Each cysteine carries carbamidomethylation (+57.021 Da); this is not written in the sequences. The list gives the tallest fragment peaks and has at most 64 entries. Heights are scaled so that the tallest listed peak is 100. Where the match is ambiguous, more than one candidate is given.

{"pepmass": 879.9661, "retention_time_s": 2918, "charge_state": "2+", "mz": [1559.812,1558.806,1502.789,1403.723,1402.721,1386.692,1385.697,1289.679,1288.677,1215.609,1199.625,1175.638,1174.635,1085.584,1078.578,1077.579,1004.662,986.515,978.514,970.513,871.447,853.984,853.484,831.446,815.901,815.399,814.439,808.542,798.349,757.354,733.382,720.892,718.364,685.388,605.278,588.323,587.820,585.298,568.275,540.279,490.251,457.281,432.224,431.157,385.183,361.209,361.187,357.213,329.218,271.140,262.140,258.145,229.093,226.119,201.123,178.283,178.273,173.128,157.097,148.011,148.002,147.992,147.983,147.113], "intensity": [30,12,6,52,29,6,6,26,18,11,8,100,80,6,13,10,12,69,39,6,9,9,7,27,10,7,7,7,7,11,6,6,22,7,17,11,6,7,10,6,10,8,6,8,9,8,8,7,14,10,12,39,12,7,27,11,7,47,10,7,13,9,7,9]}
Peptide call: TVGVNNPVFLLDEVDK (near certain, 99%)
Modifications: none; Molecular formula: C79H127N19O26; Theoretical neutral mass: 1757.9200 Da; Error: -1.3 ppm; Matched intensity: 64%; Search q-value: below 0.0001; Observed mass: 1757.918 Da
Annotated peaks:
- 147.113: y1
- 157.097: int(VG)
- 173.128: a2
- 201.123: b2
- 229.093: int(NN)
- 258.145: b3
- 262.140: y2
- 271.140: int(GVN)
- 329.218: a4
- 357.213: b4
- 361.209: y3
- 385.183: int(GVNN)
- 457.281: int(PVFL)
- 490.251: y4
- 568.275: b6-NH3
- 585.298: b6
- 587.820: y10++
- 605.278: y5
- 685.388: int(PVFLLD)
- 718.364: y6
- 831.446: y7
- 871.447: prec-NH3++
- 978.514: y8
- 1077.579: y9
- 1078.578: y9 M+1
- 1174.635: y10
- 1175.638: y10 M+1
- 1288.677: y11
- 1289.679: y11 M+1
- 1385.697: y12-NH3
- 1386.692: y12-NH3 M+1
- 1402.721: y12
- 1558.806: y14

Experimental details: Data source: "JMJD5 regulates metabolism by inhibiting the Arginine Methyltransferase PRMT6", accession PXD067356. The study covers Homo sapiens and Mus musculus. The sample: genotype: JMJD5 catalytically dead mutant. Proteins were cut into peptides with trypsin. Instrument and fragmentation method: Orbitrap Fusion Lumos, HCD.